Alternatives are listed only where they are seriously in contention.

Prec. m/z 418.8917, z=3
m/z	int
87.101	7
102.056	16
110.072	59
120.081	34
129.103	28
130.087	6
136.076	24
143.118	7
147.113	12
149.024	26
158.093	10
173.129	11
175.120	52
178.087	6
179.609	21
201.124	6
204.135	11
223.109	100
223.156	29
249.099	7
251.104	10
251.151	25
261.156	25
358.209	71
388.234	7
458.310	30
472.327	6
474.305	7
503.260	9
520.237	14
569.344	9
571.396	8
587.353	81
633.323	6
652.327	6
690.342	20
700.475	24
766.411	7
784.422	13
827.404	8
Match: KWLTEGLHDR
Match confidence: toss-up
Close rivals: YGKQLSSMVGGK (long shot)
Ions assigned under the best match:
- immonium E, 102.056
- immonium H, 110.072
- b2++, 158.093
- y1, 175.120
- y7, 827.404

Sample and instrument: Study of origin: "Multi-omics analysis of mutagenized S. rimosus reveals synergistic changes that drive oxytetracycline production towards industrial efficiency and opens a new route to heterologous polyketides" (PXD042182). The sample derives from Streptomyces rimosus subsp. rimosus. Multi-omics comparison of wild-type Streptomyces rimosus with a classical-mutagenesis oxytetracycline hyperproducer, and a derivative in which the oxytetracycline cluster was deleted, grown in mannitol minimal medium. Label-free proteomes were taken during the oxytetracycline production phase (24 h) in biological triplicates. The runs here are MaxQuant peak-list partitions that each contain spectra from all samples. Recorded for this sample: material: cells. Proteins were cut into peptides with trypsin. Which instrument? Q Exactive HF. The software merged each recognised isotope cluster into one peak at charge 1.